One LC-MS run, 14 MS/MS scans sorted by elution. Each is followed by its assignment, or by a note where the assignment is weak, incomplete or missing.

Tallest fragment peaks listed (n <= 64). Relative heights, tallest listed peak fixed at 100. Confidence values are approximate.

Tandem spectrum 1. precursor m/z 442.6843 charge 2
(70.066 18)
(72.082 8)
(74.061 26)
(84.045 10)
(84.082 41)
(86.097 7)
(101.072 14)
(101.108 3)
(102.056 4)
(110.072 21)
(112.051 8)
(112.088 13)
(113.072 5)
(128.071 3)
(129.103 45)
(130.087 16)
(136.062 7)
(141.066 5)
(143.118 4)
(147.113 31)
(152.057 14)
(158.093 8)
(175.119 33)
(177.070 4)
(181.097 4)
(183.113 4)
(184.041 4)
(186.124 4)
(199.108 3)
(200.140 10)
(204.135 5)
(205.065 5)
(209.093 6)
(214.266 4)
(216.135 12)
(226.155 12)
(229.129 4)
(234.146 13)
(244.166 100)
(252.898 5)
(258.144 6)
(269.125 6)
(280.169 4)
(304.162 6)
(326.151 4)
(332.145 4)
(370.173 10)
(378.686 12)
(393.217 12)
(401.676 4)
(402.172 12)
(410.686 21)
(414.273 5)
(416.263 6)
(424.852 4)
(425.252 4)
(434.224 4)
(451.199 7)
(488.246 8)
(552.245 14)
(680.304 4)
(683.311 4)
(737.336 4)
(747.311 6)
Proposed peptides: {"M(ox)GQTM(ox)ER": "90%"}
Theoretical neutral mass: 883.3528 Da; Intensity explained: 28%; Bond coverage: 5 of 6; Taxon: Homo sapiens
Peak identities: 74.061 Imm-T | 84.045 Imm-E-H2O | 101.072 Imm-Q | 102.056 Imm-E | 112.088 Imm-R-NH3 | 141.066 b2-CH4SO+ | 158.093 y1-NH3+ | 175.119 y1+ | 177.070 a2+ | 205.065 b2+ | 269.125 b3-CH4SO+ | 304.162 y2+ | 332.145 y5-NH3++ | 370.173 b4-CH4SO+ | 410.686 precursor-CH4SO++ | 451.199 y3+ | 488.246 y4-CH4SO+ | 552.245 y4+ | 680.304 y5+

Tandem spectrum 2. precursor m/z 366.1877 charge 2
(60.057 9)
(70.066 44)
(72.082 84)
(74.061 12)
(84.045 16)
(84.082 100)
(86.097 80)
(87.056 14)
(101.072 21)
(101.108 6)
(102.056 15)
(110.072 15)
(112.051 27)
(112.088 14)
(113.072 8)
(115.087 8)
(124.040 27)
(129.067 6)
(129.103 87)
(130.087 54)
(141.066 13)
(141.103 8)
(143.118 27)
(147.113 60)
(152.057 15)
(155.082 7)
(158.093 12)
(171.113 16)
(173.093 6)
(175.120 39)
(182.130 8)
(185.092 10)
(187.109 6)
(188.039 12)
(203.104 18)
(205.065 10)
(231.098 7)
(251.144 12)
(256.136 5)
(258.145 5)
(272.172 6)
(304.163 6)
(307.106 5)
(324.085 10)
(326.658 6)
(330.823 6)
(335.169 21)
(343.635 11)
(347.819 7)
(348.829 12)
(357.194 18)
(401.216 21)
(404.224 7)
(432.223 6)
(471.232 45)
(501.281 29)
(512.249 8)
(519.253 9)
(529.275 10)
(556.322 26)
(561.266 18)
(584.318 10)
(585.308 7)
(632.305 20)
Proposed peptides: {"TTEAGPR": "45%", "another sequence or form": "55%"}
Peak identities: 70.066 Imm-P | 74.061 a1+ | 84.045 Imm-E-H2O | 102.056 Imm-E | 112.088 Imm-R-NH3 | 158.093 y1-NH3+ | 175.120 y1+ | 185.092 b2-H2O+ | 203.104 b2+ | 256.136 y5-H2O++ | 272.172 y2+ | 512.249 y5-NH3+ | 529.275 y5+

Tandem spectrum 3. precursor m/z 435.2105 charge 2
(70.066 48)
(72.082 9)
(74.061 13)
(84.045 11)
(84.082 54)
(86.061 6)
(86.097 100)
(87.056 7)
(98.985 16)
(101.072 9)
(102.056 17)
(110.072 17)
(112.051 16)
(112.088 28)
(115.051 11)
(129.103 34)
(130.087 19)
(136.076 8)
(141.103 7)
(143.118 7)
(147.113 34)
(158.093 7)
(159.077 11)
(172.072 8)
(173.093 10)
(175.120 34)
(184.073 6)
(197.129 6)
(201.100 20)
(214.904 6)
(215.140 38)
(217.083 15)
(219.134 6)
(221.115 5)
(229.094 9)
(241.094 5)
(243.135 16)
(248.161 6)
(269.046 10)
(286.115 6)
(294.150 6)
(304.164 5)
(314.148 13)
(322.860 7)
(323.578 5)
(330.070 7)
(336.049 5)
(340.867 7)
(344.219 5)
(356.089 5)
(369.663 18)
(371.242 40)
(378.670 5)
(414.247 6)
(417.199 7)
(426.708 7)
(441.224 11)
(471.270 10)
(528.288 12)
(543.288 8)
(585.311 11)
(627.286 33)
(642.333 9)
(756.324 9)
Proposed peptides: {"LEGEHER": "95%"}
Theoretical neutral mass: 868.4039 Da; Intensity explained: 38%; Bond coverage: 5 of 6; Taxon: Homo sapiens
Peak identities: 84.045 Imm-E-H2O | 86.097 Imm-L/I | 102.056 Imm-E | 110.072 Imm-H | 112.088 Imm-R-NH3 | 158.093 y1-NH3+ | 175.120 y1+ | 215.140 a2+ | 243.135 b2+ | 304.164 y2+ | 314.148 y5++ | 369.663 y6-H2O++ | 378.670 y6++ | 441.224 y3+ | 627.286 y5+ | 756.324 y6+

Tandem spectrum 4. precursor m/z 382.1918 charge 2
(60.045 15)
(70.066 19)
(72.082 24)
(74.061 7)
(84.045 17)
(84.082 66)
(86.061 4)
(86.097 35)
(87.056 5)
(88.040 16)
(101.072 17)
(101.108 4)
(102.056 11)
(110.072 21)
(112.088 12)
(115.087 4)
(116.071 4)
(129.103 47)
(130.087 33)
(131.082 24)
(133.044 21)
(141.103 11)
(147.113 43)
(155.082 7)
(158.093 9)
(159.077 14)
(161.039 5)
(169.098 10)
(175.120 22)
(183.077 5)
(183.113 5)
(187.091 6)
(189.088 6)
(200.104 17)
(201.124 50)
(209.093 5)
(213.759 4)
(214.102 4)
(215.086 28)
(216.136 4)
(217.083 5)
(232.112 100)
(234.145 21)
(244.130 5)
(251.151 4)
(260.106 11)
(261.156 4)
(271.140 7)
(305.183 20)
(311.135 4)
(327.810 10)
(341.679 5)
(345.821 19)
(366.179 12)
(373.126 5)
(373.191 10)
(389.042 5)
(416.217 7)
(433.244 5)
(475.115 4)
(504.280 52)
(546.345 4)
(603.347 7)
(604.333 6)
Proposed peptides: {"C(cam)VAQASK": "99%"}
Theoretical neutral mass: 762.3694 Da; Intensity explained: 54%; Bond coverage: 6 of 6; Taxon: Homo sapiens
Peak identities: 60.045 Imm-S | 72.082 Imm-V | 84.045 Imm-Q-NH3 | 84.082 Imm-K-NH3 | 101.072 Imm-Q | 101.108 Imm-K | 129.103 y1-H2O+ | 130.087 y1-NH3+ | 133.044 a1+ | 147.113 y1+ | 216.136 y2-H2O+ | 232.112 a2+ | 234.145 y2+ | 244.130 y5-NH3++ | 260.106 b2+ | 271.140 int(AQA) | 305.183 y3+ | 373.191 precursor-H2O++ | 416.217 y4-NH3+ | 433.244 y4+ | 504.280 y5+ | 603.347 y6+

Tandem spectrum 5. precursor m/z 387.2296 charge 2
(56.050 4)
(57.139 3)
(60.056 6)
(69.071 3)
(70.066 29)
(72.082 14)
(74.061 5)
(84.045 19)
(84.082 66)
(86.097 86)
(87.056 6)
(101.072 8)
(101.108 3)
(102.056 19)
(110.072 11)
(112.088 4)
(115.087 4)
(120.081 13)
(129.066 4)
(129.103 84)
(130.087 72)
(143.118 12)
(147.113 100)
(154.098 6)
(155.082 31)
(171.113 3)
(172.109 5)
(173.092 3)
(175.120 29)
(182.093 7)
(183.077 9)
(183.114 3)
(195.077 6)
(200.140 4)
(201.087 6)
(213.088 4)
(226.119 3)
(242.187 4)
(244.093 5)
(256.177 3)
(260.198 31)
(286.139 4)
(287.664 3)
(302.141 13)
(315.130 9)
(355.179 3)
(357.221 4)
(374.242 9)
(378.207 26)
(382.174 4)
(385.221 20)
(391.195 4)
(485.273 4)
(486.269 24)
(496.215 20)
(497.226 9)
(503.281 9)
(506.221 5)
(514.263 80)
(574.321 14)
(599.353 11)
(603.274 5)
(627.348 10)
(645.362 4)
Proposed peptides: {"KAAENIK": "99%"}
Theoretical neutral mass: 772.4443 Da; Intensity explained: 68%; Bond coverage: 6 of 6; Taxon: Homo sapiens
Peak identities: 84.045 Imm-E-H2O | 84.082 Imm-K-NH3 | 86.097 Imm-L/I | 87.056 Imm-N | 101.108 a1+ | 102.056 Imm-E | 129.103 y1-H2O+ | 130.087 y1-NH3+ | 147.113 y1+ | 173.092 int(AE-CO) | 183.077 int(AE-H2O) | 183.114 b2-NH3+ | 200.140 b2+ | 201.087 int(AE) | 242.187 y2-H2O+ | 244.093 int(EN) | 260.198 y2+ | 287.664 y5++ | 315.130 int(AEN) | 374.242 y3+ | 485.273 y4-H2O+ | 486.269 a5+ | 503.281 y4+ | 514.263 b5+ | 574.321 y5+ | 599.353 a6+ | 627.348 b6+ | 645.362 y6+

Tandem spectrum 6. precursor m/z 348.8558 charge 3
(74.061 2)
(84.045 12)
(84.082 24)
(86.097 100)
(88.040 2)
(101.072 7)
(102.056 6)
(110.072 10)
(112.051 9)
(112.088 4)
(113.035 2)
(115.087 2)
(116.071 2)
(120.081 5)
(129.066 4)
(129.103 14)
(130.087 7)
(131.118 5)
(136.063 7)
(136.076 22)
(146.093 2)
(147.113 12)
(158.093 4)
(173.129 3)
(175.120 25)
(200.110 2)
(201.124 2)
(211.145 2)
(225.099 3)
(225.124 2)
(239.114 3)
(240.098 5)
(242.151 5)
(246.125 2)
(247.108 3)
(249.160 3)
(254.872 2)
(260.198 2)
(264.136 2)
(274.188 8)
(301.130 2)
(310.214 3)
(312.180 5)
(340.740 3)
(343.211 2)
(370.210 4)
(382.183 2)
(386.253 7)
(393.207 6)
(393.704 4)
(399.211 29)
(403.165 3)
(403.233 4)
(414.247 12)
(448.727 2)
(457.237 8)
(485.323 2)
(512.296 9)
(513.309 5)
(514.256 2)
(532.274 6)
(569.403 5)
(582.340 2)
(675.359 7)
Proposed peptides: {"IQQYISHR": "90%"}
Theoretical neutral mass: 1043.5512 Da; Intensity explained: 58%; Bond coverage: 6 of 7; Taxon: Homo sapiens
Peak identities: 84.045 Imm-Q-NH3 | 86.097 Imm-L/I | 101.072 Imm-Q | 110.072 Imm-H | 112.088 Imm-R-NH3 | 136.076 Imm-Y | 158.093 y1-NH3+ | 173.129 int(IS-CO) | 175.120 y1+ | 200.110 y3++ | 201.124 int(IS) | 225.099 int(SH) | 225.124 b2-NH3+ | 242.151 b2+ | 312.180 y2+ | 370.210 b3+ | 382.183 y3-NH3+ | 393.207 y6-H2O++ | 393.704 y6-NH3++ | 399.211 y3+ | 457.237 y7-H2O++ | 512.296 y4+ | 675.359 y5+

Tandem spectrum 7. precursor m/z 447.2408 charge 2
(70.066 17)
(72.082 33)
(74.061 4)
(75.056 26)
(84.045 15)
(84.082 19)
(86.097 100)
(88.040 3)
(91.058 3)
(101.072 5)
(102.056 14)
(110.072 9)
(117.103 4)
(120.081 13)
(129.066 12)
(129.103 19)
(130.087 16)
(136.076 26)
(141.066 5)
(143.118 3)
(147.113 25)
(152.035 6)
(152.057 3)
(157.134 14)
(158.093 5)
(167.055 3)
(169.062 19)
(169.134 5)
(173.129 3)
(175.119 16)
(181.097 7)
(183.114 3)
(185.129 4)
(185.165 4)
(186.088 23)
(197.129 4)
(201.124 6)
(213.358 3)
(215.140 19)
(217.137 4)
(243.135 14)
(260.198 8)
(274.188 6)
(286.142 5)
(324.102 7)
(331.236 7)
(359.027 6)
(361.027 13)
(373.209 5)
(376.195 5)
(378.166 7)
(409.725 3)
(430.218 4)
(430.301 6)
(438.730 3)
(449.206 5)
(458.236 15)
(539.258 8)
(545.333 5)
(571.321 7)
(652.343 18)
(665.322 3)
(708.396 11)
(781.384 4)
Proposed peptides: {"GQYDVAIK": "99%"}
Theoretical neutral mass: 892.4654 Da; Intensity explained: 55%; Bond coverage: 6 of 7; Taxon: Homo sapiens
Peak identities: 72.082 Imm-V | 84.045 Imm-Q-NH3 | 84.082 Imm-K-NH3 | 86.097 Imm-L/I | 88.040 Imm-D | 101.072 Imm-Q | 129.103 y1-H2O+ | 130.087 y1-NH3+ | 136.076 Imm-Y | 147.113 y1+ | 157.134 int(AI-CO) | 158.093 a2+ | 169.062 b2-NH3+ | 185.129 int(AI) | 186.088 b2+ | 260.198 y2+ | 286.142 int(DVA) | 331.236 y3+ | 378.166 int(YDV) | 409.725 y7-H2O++ | 430.301 y4+ | 438.730 precursor-NH3++ | 449.206 int(YDVA) | 545.333 y5+ | 708.396 y6+

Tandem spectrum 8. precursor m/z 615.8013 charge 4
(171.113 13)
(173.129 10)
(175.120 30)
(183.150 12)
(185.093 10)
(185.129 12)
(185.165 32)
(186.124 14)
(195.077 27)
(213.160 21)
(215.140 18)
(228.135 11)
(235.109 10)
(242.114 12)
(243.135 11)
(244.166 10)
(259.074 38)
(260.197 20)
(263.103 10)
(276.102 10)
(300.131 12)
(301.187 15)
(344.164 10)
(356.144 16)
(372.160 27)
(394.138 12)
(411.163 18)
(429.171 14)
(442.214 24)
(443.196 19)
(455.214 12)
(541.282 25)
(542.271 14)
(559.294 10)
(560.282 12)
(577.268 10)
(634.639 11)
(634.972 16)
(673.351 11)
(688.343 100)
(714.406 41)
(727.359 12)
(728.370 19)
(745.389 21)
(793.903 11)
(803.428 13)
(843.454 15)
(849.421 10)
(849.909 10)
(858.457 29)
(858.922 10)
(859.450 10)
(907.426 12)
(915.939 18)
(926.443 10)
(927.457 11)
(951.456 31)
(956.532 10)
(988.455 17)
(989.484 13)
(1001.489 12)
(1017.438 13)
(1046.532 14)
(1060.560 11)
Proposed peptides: {"QM(ox)IAVADENQNHHLEPEEVLK": "90%"}
Theoretical neutral mass: 2459.1751 Da; Intensity explained: 38%; Bond coverage: 8 of 20; Taxon: Homo sapiens
Peak identities: 259.074 b2-NH3+ | 260.197 y2+ | 276.102 b2+ | 356.144 int(EPE) | 372.160 b3-NH3+ | 442.214 b4-H2O+ | 443.196 b4-NH3+ | 455.214 int(PEEV) | 541.282 b5-H2O+ | 542.271 b5-NH3+ | 559.294 b5+ | 634.639 y16+++ | 634.972 y16+++ isotope | 714.406 y6+ | 728.370 y12-NH3++ | 793.903 y13++ | 843.454 y7+ | 849.421 y14-H2O++ | 849.909 y14-NH3++ | 907.426 y15-NH3++ | 915.939 y15++ | 951.456 y16++ | 956.532 y8+

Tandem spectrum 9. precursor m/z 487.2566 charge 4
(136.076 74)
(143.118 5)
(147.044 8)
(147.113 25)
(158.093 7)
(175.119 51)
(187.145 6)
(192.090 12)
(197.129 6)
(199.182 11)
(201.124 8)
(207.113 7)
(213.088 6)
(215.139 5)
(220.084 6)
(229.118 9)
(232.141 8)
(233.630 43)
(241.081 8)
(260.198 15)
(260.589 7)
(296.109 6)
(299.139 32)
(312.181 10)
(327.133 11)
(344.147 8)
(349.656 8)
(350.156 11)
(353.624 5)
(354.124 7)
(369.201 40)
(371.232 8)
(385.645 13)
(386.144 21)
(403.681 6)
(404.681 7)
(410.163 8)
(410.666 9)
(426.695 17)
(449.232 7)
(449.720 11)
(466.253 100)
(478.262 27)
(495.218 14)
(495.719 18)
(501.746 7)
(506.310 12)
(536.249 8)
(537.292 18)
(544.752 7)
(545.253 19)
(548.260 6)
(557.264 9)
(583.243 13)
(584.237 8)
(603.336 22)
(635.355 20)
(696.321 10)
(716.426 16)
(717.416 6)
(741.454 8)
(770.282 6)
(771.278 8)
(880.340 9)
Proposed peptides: {"ANHPHNVQSQVVEAFIR": "90%"}
Theoretical neutral mass: 1944.9918 Da; Intensity explained: 12%; Bond coverage: 5 of 16; Taxon: Homo sapiens
Peak identities: 158.093 a2+ | 175.119 y1+ | 449.720 b8++ | 506.310 y4+ | 548.260 b10-H2O++ | 557.264 b5+ | 635.355 y5+

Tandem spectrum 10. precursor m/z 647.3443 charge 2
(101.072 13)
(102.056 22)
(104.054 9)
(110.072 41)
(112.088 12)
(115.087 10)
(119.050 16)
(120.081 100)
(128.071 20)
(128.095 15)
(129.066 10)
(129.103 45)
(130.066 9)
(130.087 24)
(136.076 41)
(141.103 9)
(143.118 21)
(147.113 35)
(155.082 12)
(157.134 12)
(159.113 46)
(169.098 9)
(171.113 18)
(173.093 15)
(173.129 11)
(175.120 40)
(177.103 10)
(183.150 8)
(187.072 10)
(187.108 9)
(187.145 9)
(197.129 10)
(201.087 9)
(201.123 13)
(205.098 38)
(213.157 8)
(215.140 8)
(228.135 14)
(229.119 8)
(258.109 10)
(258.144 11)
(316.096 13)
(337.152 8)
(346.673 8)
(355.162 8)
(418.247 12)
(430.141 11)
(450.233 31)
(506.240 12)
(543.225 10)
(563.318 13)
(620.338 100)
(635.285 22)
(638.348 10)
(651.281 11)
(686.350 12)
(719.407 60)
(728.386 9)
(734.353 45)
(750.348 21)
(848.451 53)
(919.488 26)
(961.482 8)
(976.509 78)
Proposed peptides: {"FGLGAEVGISTSR": "99%"}
Theoretical neutral mass: 1292.6725 Da; Intensity explained: 54%; Bond coverage: 9 of 12; Taxon: Homo sapiens
Peak identities: 101.072 int(GA-CO) | 102.056 Imm-E | 112.088 Imm-R-NH3 | 120.081 Imm-F | 129.066 int(GA) | 143.118 int(GL-CO) | 171.113 int(GL) | 173.093 int(AE-CO) | 173.129 int(IS-CO) | 175.120 y1+ | 177.103 a2+ | 201.087 int(AE) | 201.123 int(IS) | 205.098 b2+ | 228.135 int(GLG) | 229.119 int(EV) | 258.109 int(GAE) | 258.144 int(GIS) | 450.233 y4+ | 563.318 y5+ | 620.338 y6+ | 719.407 y7+ | 848.451 y8+ | 919.488 y9+ | 976.509 y10+
Likely co-fragmented peptide: EGM(ox)NIVEAMER (2+, m/z 647.79): 187.072 b2+ | 506.240 y4+ | 635.285 y5+ | 734.353 y6+ | 961.482 y8+

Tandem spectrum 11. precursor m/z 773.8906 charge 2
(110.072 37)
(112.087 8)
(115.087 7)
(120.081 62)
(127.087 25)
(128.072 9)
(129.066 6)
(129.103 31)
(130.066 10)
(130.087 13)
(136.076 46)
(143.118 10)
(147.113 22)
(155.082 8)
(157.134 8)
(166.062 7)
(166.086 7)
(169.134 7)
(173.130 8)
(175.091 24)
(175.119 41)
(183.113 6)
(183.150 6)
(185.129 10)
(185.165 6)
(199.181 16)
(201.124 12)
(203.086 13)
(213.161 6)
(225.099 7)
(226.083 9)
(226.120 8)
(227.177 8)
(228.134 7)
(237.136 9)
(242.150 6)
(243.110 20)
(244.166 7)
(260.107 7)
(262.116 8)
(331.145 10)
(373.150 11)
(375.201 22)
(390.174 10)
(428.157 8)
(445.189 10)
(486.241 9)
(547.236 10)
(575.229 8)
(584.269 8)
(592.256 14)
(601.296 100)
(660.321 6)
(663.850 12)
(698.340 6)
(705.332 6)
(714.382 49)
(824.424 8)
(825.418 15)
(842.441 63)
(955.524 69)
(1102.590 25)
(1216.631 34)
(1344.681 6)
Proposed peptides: {"AMQNFLQLPEAER": "99%"}
Theoretical neutral mass: 1545.7610 Da; Intensity explained: 60%; Bond coverage: 9 of 12; Taxon: Homo sapiens
Peak identities: 112.087 Imm-R-NH3 | 120.081 Imm-F | 175.091 a2+ | 175.119 y1+ | 203.086 b2+ | 242.150 int(LQ) | 243.110 int(QN) | 260.107 int(MQ) | 331.145 b3+ | 375.201 y3+ | 428.157 b4-NH3+ | 445.189 b4+ | 575.229 b5-NH3+ | 584.269 y5-NH3+ | 592.256 b5+ | 601.296 y5+ | 663.850 y11-H2O++ | 705.332 b6+ | 714.382 y6+ | 824.424 y7-H2O+ | 825.418 y7-NH3+ | 842.441 y7+ | 955.524 y8+ | 1102.590 y9+ | 1216.631 y10+ | 1344.681 y11+

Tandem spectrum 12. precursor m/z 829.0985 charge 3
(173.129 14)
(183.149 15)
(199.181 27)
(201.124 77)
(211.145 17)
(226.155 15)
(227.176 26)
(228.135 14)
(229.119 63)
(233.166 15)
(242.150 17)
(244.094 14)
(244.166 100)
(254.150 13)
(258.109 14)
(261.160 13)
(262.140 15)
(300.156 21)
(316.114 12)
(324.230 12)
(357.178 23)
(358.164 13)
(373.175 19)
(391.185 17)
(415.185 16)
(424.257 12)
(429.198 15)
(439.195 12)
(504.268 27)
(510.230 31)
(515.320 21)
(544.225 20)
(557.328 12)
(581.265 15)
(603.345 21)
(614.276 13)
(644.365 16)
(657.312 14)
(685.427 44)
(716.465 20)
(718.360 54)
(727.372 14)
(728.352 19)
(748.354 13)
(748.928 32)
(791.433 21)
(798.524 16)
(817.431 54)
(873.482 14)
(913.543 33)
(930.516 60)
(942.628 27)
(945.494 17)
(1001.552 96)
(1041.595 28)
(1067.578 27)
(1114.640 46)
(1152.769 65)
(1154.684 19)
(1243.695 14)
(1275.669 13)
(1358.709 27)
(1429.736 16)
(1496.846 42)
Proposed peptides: {"ASLDSMLGGLEQELQDLGIATVPK": "90%"}
Theoretical neutral mass: 2484.2782 Da; Intensity explained: 17%; Bond coverage: 7 of 23; Taxon: Homo sapiens
Peak identities: 226.155 y2-H2O+ | 244.166 y2+ | 254.150 b3-H2O+ | 515.320 y5+ | 685.427 y7+ | 798.524 y8+ | 913.543 y9+ | 1041.595 y10+ | 1154.684 y11+

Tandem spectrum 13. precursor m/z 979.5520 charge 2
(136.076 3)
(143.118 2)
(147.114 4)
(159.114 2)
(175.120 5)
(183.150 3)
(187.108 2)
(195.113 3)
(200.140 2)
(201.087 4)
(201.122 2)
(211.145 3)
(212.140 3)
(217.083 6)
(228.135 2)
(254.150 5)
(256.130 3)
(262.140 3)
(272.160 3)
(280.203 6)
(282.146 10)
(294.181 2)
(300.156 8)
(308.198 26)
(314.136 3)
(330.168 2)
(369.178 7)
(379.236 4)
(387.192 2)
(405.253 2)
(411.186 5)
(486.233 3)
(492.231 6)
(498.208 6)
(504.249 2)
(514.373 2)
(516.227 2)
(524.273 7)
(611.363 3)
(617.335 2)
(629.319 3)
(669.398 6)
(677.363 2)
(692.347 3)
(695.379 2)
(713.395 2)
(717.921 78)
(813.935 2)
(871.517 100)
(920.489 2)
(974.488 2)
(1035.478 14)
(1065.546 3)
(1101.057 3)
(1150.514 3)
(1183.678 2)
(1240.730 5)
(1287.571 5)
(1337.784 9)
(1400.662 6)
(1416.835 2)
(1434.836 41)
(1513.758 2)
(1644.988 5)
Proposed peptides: {"SEPPLPPGGQELLELLLR": "90%"}
Theoretical neutral mass: 1957.0884 Da; Intensity explained: 65%; Bond coverage: 8 of 17; Taxon: Homo sapiens
Peak identities: 175.120 y1+ | 183.150 int(PL-CO) | 195.113 int(PP) | 211.145 int(PL) | 217.083 b2+ | 308.198 int(PPL) | 314.136 b3+ | 405.253 int(PPLP) | 411.186 b4+ | 514.373 y4+ | 524.273 b5+ | 669.398 y12++ | 717.921 y13++ | 871.517 y16++ | 1240.730 y11+ | 1337.784 y12+ | 1416.835 y13-H2O+ | 1434.836 y13+ | 1644.988 y15+

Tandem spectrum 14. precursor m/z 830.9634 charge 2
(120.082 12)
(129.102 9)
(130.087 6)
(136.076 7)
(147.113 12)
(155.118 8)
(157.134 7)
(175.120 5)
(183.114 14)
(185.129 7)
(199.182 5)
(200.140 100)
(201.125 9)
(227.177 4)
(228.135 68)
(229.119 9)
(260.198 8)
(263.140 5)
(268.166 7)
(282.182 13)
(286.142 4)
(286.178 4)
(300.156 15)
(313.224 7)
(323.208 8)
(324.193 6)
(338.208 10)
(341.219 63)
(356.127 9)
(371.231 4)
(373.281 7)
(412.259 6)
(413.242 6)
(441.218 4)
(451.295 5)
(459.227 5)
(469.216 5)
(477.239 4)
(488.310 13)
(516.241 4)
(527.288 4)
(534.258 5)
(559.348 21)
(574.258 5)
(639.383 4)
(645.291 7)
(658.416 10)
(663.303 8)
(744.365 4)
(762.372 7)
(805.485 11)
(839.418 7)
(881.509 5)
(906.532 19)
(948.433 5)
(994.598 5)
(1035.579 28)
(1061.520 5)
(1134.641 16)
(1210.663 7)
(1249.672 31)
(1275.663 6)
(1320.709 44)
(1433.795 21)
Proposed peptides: {"NLLADVETFVADILK": "99%"}
Theoretical neutral mass: 1659.9083 Da; Intensity explained: 77%; Bond coverage: 13 of 14; Taxon: Homo sapiens
Peak identities: 120.082 Imm-F | 129.102 y1-H2O+ | 130.087 y1-NH3+ | 147.113 y1+ | 157.134 int(LA-CO) | 185.129 int(LA) | 199.182 int(LL-CO) | 200.140 a2+ | 201.125 int(VE-CO) | 227.177 int(LL) | 228.135 b2+ | 229.119 int(VE) | 260.198 y2+ | 286.142 int(ADV) | 300.156 int(LAD) | 313.224 a3+ | 323.208 b3-H2O+ | 324.193 b3-NH3+ | 341.219 b3+ | 373.281 y3+ | 412.259 b4+ | 413.242 int(LLAD) | 477.239 int(VETF) | 488.310 y4+ | 527.288 b5+ | 559.348 y5+ | 658.416 y6+ | 805.485 y7+ | 839.418 b8-NH3+ | 906.532 y8+ | 1035.579 y9+ | 1134.641 y10+ | 1249.672 y11+ | 1320.709 y12+ | 1433.795 y13+

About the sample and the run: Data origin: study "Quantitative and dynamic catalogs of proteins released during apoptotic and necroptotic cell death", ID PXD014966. Sample source (organism): Homo sapiens. The sample: time: 1 h; method: label-free. The protein sample was treated with trypsin for digestion. Ions fragmented via HCD.